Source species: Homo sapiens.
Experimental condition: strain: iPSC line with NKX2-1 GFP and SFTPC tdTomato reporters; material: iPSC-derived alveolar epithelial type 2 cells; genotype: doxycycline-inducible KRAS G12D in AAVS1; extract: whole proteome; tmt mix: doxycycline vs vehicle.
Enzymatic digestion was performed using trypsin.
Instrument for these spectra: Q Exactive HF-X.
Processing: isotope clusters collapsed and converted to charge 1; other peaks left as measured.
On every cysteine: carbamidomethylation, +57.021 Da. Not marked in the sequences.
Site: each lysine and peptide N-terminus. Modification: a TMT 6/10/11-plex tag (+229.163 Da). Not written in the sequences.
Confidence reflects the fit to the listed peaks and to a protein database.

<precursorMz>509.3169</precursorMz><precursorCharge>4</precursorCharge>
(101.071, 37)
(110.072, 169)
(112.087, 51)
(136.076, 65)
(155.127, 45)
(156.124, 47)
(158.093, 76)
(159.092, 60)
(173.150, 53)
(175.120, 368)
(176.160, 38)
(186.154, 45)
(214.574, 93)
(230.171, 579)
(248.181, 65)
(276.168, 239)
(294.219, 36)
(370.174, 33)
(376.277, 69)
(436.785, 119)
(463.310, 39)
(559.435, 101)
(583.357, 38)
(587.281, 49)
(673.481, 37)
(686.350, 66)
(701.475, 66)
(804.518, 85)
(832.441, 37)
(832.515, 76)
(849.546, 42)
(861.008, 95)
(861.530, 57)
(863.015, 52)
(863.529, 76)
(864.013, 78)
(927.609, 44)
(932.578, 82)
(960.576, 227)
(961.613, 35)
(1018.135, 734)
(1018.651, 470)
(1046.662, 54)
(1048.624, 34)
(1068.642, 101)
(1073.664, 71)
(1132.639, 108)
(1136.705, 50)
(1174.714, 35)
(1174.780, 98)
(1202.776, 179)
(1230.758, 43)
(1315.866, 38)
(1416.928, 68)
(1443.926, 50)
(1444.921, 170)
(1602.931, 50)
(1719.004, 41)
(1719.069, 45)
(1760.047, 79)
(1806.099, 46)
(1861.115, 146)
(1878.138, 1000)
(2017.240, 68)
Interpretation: KNMQLTAGSKLR [0.99]
PTMs: only the fixed ones
Molecular formula: C80[13C]12H163N22[15N]3O23S
Theoretical neutral mass: 2033.2388 Da
Precursor error: -0.2 ppm
Share of listed intensity explained: 26%
Protein: Pre-mRNA-splicing factor SPF27 (BCAS2, O75934)
Location: 168-179
Organism: Homo sapiens
Peak assignments:
intact tag: 230.17
y1: 175.12
b4: 960.58
a1: 559.44
a3: 804.52
a4: 932.58
y1-NH3: 158.09
b3: 832.52
b5: 1073.66
b2: 701.48
Imm-R-NH3: 112.09
a2: 673.48
Imm-Q: 101.07
b1²⁺: 294.22
y7: 961.61
b6: 1174.71